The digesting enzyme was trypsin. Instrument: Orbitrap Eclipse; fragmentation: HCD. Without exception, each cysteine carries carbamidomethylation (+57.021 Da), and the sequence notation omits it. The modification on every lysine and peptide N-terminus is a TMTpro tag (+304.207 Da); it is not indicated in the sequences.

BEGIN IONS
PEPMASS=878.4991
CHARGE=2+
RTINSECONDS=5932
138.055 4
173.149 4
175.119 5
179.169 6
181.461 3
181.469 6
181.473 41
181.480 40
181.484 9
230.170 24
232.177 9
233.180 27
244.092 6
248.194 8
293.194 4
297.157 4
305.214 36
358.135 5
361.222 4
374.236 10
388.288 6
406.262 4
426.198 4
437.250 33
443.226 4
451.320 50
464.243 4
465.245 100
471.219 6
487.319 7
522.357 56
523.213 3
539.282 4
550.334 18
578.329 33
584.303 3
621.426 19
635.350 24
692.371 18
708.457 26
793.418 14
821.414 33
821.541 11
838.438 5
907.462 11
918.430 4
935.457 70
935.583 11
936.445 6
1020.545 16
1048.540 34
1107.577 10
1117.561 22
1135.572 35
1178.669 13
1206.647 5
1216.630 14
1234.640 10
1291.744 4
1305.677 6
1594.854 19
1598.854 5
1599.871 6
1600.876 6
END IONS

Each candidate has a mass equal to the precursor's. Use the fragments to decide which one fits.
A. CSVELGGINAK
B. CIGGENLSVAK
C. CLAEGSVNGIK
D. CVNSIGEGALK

It is B, CIGGENLSVAK. The b and y ions that match come to 6 for A, 18 for B, 8 for C and 4 for D.

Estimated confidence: very strong, 99%
Fragment annotation: int. EN = 244.092, whole tag = 305.214, int. GGEN = 358.135, a(1) = 437.250, y(1) = 451.320, b(1) = 465.245, y(2) = 522.357, a(2) = 550.334, b(2) = 578.329, y(3) = 621.426, b(3) = 635.350, b(4) = 692.371, y(4) = 708.457, a(5) = 793.418, b(5) = 821.414, y(5) = 821.541, a(6) = 907.462, b(6)-NH3 = 918.430, b(6) = 935.457, y(6) = 935.583, a(7) = 1020.545, b(7) = 1048.540, a(8) = 1107.577, b(8)-H2O = 1117.561, b(8) = 1135.572, y(9) = 1178.669, a(9) = 1206.647, b(9)-H2O = 1216.630, b(9) = 1234.640, y(10) = 1291.744, b(10) = 1305.677